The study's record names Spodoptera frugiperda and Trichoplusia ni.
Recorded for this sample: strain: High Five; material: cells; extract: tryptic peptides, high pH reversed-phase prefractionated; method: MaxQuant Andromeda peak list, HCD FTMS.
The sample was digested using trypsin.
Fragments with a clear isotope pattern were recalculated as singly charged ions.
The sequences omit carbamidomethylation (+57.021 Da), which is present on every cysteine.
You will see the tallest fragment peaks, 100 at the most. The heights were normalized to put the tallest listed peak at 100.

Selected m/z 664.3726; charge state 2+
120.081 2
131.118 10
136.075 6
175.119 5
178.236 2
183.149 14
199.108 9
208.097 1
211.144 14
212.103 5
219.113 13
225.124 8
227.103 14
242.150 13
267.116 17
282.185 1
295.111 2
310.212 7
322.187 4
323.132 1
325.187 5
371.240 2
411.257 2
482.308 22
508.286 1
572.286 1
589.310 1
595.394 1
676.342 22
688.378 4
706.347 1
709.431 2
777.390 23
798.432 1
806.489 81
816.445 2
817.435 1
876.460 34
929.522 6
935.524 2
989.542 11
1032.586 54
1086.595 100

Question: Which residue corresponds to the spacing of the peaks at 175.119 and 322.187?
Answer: The residue mass of phenylalanine (F) is 147.068, which matches the gap of 147.068.

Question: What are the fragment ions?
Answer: 175.119 y1, 322.187 y2, 676.342 y5, 777.390 y6, 876.460 y7, 989.542 y8, 1086.595 y9, 242.150 b2, 225.124 b2-NH3, 183.149 int(PL-CO), 199.108 int(TP), 211.144 int(PL), 310.212 int(PLV), 120.081 immonium F

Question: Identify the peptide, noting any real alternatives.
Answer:
* LQPLVTPQEFR - 99%

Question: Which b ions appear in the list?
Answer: b2.

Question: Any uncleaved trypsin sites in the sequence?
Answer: Zero missed sites.